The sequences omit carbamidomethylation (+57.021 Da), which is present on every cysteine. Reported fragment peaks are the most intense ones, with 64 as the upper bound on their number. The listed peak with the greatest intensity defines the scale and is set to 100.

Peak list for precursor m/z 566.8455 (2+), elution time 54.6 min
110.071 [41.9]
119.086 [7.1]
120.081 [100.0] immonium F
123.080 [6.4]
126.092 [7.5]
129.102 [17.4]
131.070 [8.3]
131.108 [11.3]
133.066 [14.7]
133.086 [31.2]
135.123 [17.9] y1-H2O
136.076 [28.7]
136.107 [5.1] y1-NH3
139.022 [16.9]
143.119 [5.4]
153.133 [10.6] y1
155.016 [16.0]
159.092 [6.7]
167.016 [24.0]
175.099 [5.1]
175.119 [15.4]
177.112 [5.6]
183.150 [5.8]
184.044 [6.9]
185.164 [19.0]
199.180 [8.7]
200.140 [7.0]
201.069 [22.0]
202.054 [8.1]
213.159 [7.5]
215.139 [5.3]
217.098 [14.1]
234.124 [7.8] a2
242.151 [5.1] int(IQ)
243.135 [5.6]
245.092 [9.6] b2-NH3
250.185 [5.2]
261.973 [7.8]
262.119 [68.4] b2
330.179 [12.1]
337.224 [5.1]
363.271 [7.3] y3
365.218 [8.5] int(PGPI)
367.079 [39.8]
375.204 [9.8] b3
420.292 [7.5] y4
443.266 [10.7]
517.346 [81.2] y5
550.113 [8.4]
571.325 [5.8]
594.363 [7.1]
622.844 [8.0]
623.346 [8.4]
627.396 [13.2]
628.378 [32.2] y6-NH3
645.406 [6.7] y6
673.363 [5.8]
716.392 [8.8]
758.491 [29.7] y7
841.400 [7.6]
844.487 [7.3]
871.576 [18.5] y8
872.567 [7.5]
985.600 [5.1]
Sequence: FNIIQPGPIK[Label:13C(6)]
How sure: secure, 99%
Modified residues: a heavy SILAC label on K10; Monoisotopic mass: 1131.6748 Da; Mass error: +1.5 ppm; Bonds covered: 7 of 9; From protein: 2,4-dienoyl-CoA reductase [(3E)-enoyl-CoA-producing], mitochondrial (Decr1, Q9CQ62); Species: Mus musculus; Precursor neutral mass: 1131.676 Da

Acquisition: The sample analysed here came from Mus musculus. The study asks how the mitochondrial enzyme ACSF3 drives daily rhythms of protein lysine malonylation and hepatic metabolism. Livers from control shRNA and Acsf3 knockdown mice were collected around the clock, spiked with a common heavy SILAC liver reference, and malonylated peptides were enriched and quantified. Experimental condition: material: liver; genotype: Acsf3 knockdown (sh-Acsf3); time: 21 hour; extract: anti-malonyl-lysine antibody enrichment; spike-in: heavy SILAC liver reference mix. Digestion was done with trypsin. These are HCD spectra acquired on Orbitrap Exploris 480.